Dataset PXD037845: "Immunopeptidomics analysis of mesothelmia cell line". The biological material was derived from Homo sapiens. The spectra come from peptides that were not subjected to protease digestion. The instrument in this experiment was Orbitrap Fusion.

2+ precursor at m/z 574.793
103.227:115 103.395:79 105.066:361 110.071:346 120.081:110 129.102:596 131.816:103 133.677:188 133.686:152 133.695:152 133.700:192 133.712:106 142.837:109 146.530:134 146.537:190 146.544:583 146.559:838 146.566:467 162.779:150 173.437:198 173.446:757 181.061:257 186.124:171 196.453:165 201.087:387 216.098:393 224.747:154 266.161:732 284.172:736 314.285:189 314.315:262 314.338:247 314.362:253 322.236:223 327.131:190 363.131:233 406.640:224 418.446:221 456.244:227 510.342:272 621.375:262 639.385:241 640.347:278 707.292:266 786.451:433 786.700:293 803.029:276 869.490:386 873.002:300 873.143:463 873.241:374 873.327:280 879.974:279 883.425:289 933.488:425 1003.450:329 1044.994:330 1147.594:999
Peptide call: SQM[+15.9949]FELIHK (high)
Chemical formula: C51H81N13O15S | Calculated monoisotopic mass: 1147.5696 Da | Explained intensity: 29% | Bonds covered: 5 of 8 | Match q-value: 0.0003 | Observed mass: 1147.571 Da | Residues whose order the peaks leave open: S1-Q2, H8-K9
Peak annotations:
103.227 115 unknown
103.395 79 unknown
105.066 361 unknown
110.071 346 imm(H)
120.081 110 imm(F)
129.102 596 y1-H2O
131.816 103 unknown
133.677 188 unknown
133.686 152 unknown
133.695 152 unknown
133.700 192 unknown
133.712 106 unknown
142.837 109 unknown
146.530 134 unknown
146.537 190 unknown
146.544 583 unknown
146.559 838 unknown
146.566 467 unknown
162.779 150 unknown
173.437 198 unknown
173.446 757 unknown
181.061 257 unknown
186.124 171 unknown
196.453 165 unknown
201.087 387 unknown
216.098 393 b2
224.747 154 unknown
266.161 732 y2-H2O
284.172 736 y2
314.285 189 unknown
314.315 262 unknown
314.338 247 unknown
314.362 253 unknown
322.236 223 unknown
327.131 190 unknown
363.131 233 b3
406.640 224 unknown
418.446 221 unknown
456.244 227 unknown
510.342 272 y4
621.375 262 y5-H2O
639.385 241 y5
640.347 278 unknown
707.292 266 unknown
786.451 433 y6
786.700 293 unknown
803.029 276 unknown
869.490 386 y7-CH4SO
873.002 300 unknown
873.143 463 unknown
873.241 374 unknown
873.327 280 unknown
879.974 279 unknown
883.425 289 unknown
933.488 425 y7
1003.450 329 unknown
1044.994 330 unknown
1147.594 999 unknown